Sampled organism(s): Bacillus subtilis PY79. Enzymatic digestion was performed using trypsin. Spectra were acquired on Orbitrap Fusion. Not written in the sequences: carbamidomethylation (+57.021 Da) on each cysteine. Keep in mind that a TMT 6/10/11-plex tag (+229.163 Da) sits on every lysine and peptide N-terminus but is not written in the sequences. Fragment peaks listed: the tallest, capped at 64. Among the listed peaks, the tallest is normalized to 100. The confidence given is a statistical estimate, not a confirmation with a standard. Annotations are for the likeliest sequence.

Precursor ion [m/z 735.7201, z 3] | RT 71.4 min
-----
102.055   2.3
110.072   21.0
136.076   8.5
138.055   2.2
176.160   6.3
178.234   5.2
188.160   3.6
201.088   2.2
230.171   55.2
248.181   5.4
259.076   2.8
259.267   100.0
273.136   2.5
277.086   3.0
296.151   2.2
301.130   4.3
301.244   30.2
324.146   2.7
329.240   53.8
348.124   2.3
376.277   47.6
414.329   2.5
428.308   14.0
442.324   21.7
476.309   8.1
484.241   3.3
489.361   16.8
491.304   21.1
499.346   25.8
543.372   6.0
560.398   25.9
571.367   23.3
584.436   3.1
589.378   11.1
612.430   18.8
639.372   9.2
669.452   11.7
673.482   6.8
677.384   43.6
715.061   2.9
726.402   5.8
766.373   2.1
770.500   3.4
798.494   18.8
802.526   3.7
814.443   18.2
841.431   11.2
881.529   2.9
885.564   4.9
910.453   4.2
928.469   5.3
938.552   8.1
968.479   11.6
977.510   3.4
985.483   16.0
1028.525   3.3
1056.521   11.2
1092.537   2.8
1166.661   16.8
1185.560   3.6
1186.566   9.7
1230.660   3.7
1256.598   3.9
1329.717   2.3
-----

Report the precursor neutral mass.
Neutral mass: 2204.138 Da; formula: (m/z − 1.00728) × 3.

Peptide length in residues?
Peptide length = 16 residues.

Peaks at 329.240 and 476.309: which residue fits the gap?
Spacing 147.069 -> phenylalanine (F), residue mass 147.068.

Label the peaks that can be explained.
376.277 is y1 +K | 489.361 is y2 +L | 560.398 is y3 +A | 673.482 is y4 +I | 802.526 is y5 +E | 329.240 is b1 +V | 476.309 is b2 +F | 639.372 is b3 +Y | 726.402 is b4 +S | 841.431 is b5 +D | 928.469 is b6 +S | 985.483 is b7 +G | 1056.521 is b8 +A | 1185.560 is b9 +E | 1256.598 is b10 +A | 543.372 is y3-17 | 885.564 is y6-64 | 910.453 is b6-18 | 301.244 is a1 | 1028.525 is a8 | 348.124 is int. EAM[Oxidation] | 102.055 is immonium E | 136.076 is immonium Y | 230.171 is tag ion

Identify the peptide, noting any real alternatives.
VFYSDSGAEAM[Oxidation]EIALK
Conf.: 0.99

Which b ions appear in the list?
b1, b2, b3, b4, b5, b6, b7, b8, b9 and b10.

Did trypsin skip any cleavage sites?
Missed cleavages: none.

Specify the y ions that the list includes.
y1, y2, y3, y4 and y5.